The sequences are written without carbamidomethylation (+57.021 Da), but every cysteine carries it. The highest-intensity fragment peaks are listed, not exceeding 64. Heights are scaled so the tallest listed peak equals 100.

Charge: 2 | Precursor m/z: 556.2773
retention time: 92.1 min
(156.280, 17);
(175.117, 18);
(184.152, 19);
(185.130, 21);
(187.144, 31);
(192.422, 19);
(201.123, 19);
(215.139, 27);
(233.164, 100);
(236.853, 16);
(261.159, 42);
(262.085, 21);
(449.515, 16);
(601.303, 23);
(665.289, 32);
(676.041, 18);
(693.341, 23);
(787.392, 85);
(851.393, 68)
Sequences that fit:
1. FLSVDM[+15.9949]VER - 90%
PTMs: oxidation on M6 | Mass error: +1.9 ppm | Backbone bonds with an ion: 3 of 8 | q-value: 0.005 | Stretches of unproven order: F1-L2, S3-V4, D5-E8
Peaks accounted for:
y1 175.117
y5 665.289
y7 851.393
b2 261.159
y7-CH4SO 787.392
a2 233.164
internal-LS 201.123

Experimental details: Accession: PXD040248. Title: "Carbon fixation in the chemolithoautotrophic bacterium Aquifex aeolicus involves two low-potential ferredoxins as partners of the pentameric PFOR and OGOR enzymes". Species sampled: Aquifex aeolicus. The proteins underwent trypsin digestion. Fragmentation: HCD; instrument: Q Exactive.